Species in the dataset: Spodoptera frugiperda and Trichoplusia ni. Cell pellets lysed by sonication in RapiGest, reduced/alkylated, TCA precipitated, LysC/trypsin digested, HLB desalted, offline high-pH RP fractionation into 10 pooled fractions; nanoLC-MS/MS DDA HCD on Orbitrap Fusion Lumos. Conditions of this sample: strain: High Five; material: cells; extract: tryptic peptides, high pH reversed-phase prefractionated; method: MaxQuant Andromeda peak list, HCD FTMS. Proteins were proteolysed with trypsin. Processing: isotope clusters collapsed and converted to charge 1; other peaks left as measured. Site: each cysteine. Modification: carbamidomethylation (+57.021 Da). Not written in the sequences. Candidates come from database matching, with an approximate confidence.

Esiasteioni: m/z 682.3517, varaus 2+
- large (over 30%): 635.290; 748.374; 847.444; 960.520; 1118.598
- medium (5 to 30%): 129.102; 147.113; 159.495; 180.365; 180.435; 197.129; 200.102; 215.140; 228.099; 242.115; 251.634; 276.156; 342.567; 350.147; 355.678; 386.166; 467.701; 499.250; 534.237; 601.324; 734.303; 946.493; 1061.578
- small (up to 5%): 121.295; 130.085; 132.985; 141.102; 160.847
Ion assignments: 147.113 y1; 276.156 y2; 534.237 y4; 635.290 y5; 748.374 y6; 847.444 y7; 960.520 y8; 1061.578 y9; 1118.598 y10; 129.102 y1-H2O; 130.085 y1-NH3; 601.324 y11-H2O^2; 228.099 b3-H2O; 386.166 b5-H2O; 499.250 b6-H2O; 197.129 internal TL-H2O; 215.140 internal TL
Plausible peptides:
* GSTGTLVLTEEEK [high]
Modified residues: none | Mass error: +0.7 ppm | Matched intensity: 83% | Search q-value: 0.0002 | Neutral mass: 1362.689 Da | Order not shown by the fragments: G1-T3